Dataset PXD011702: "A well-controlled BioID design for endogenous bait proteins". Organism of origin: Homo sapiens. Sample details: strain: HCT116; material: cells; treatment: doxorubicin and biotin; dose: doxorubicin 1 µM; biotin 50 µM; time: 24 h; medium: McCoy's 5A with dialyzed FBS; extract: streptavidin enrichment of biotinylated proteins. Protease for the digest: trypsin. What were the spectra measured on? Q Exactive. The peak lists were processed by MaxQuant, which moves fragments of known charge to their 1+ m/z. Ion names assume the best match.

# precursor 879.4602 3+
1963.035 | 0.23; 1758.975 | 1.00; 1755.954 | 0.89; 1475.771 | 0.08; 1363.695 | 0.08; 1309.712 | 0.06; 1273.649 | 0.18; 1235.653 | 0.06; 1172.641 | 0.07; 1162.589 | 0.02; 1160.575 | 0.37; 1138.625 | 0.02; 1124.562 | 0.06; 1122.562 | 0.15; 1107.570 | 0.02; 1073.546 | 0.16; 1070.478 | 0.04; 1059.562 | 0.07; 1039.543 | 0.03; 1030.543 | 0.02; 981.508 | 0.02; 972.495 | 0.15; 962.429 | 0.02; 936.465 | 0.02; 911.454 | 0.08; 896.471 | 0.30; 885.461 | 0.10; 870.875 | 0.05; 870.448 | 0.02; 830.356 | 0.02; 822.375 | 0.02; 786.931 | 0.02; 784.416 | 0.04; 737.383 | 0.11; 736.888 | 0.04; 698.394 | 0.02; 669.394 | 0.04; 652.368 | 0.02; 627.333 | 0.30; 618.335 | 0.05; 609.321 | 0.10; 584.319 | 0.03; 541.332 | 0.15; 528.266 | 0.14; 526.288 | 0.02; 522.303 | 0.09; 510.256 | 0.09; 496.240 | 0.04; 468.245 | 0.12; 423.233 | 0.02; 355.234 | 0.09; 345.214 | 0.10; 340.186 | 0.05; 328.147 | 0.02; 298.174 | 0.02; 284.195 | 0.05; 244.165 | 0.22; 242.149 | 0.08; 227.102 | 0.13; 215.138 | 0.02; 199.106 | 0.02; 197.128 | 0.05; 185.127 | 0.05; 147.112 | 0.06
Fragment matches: y1 +K 147.112, y2 +P 244.165, y3 +T 345.214, y5 +PV 541.332, y6 +Q 669.394, y7 +D 784.416, y8 +T 885.461, y9 +S 972.495, y10 +T 1073.546, y11 +S 1160.575, y12 +I 1273.649, b2 +TP 199.106, b3 +E 328.147, b5 +TV 528.266, b6 +V 627.333, b9 +PTA 896.471, b11 +PE 1122.562, b12 +L 1235.653, b13 +Q 1363.695, y6-NH3 652.368, b5-H2O 510.256, b6-H2O 609.321, VP internal 197.128, PE internal 227.102, LQ internal 242.149, VPT internal 298.174, PEL internal 340.186, LQI internal 355.234, PELQ internal 468.245, PTAPE internal 496.240, PETVV internal 526.288
Candidate sequences: {"TPETVVPTAPELQISTSTDQPVTPK": "near certain, 99%"}
Mods: none; Molecular formula: C115H190N28O42; Error: -0.2 ppm; Explained intensity: 51%; Cleavages seen: 18 of 24; Protein match: Mediator of DNA damage checkpoint protein 1 (MDC1, Q14676); Position in protein: 1321-1345; Organism: Homo sapiens; Observed mass: 2635.359 Da; Residues the ladder does not order: T1-P2, T4-V5, P7-A9, P10-E11, P21-V22